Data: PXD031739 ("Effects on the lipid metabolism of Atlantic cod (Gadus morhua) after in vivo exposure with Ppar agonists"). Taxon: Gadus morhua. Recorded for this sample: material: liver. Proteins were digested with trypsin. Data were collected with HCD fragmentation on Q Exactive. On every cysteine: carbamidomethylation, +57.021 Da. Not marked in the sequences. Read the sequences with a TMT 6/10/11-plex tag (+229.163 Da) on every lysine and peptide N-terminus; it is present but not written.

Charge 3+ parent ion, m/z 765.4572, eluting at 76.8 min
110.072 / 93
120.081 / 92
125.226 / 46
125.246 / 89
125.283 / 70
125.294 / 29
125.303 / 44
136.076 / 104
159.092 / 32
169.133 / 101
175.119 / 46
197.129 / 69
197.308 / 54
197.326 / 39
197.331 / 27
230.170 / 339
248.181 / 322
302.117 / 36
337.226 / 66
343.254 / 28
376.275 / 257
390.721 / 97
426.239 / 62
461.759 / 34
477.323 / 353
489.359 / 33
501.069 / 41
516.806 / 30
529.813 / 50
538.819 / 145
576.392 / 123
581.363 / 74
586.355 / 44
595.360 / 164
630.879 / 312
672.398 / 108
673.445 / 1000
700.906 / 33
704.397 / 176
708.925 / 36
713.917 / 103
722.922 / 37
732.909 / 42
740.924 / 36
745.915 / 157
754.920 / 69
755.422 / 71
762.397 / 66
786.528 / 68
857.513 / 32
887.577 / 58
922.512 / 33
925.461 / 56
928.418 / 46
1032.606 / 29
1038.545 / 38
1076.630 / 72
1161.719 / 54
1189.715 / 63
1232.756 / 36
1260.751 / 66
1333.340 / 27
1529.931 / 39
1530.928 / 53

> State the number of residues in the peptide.
16 residues.

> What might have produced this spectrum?
* FRVELTTIAM(+15.99)TLPVTK | 0.99

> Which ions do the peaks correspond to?
120.081 F immonium; 169.133 PV-CO internal; 197.129 PV internal; 230.170 tag ion; 337.226 y4++; 376.275 y1; 477.323 y2; 529.813 b7-H2O++; 538.819 b7++; 576.392 y3; 586.355 b8-H2O++; 595.360 b8++; 630.879 b9++; 673.445 y4; 704.397 b10++; 745.915 b11-H2O++; 754.920 b11++; 755.422 b11++ 13C; 786.528 y5; 857.513 b5-NH3; 887.577 y6; 1076.630 b7; 1161.719 a8; 1189.715 b8; 1232.756 a9; 1260.751 b9

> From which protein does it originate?
Uncharacterized protein (A0A8C5CL23), residues 501 to 516 (shared; other genes: 6).

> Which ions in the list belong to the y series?
y1, y2, y3, y4, y5 and y6.